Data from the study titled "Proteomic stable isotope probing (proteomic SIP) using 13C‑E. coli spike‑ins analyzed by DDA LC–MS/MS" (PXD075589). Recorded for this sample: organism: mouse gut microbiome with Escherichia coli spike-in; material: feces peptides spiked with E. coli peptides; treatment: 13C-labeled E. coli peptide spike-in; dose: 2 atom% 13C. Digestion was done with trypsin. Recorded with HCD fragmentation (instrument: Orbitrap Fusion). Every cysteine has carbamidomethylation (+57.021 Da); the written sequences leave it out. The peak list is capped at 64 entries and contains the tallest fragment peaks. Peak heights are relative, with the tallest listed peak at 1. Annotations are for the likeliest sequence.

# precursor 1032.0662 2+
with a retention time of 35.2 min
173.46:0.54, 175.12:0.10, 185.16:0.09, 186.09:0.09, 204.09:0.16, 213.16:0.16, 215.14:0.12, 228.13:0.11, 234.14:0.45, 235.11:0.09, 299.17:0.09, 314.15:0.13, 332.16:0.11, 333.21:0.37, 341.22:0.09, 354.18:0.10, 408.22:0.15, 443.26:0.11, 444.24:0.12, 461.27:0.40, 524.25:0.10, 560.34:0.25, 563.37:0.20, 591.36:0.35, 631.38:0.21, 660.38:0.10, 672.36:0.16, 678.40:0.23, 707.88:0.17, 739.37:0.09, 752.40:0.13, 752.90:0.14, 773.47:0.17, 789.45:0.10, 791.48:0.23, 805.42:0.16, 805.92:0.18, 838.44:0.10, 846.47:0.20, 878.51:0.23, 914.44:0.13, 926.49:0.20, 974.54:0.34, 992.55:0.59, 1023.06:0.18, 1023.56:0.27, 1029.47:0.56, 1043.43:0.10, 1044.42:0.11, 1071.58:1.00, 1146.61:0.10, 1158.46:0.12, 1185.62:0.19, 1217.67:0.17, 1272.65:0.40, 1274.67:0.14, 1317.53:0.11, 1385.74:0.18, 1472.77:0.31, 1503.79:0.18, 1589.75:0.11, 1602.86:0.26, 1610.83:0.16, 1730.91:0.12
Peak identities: 234.14 y2; 333.21 y3; 461.27 y4; 560.34 y5; 631.38 y6; 789.45 y8; 846.47 y9; 974.54 y11; 1071.58 y12; 1185.62 y13; 1272.65 y14; 1385.74 y15; 1472.77 y16; 805.42 y17^2; 213.16 b2; 591.36 b6; 678.40 b7; 791.48 b8; 878.51 b9; 992.55 b10; 1217.67 b13; 1274.67 b14; 1503.79 b17; 752.40 b17^2; 1602.86 b18; 1730.91 b19; 443.26 y4-18; 444.24 y4-17; 660.38 b7-18; 773.47 b8-18; 672.36 b15-18^2; 707.88 b16-18^2; 185.16 a2; 563.37 a6; 1023.06 precursor-18^2; 1023.56 precursor-17^2; 186.09 internal-GAG; 228.13 internal-VQ; 299.17 internal-AVQ; 752.90 b17^2 isotope; 805.92 y17^2 isotope
Top hit: VLLGAHSLSNPGAGSAAVQVSK - 99%
Mods: none; Calculated mass: 2062.1171 Da; Mass error: +0.4 ppm; Matched intensity: 73%; Backbone bonds with an ion: 15 of 21; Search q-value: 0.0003; Observed mass: 2062.118 Da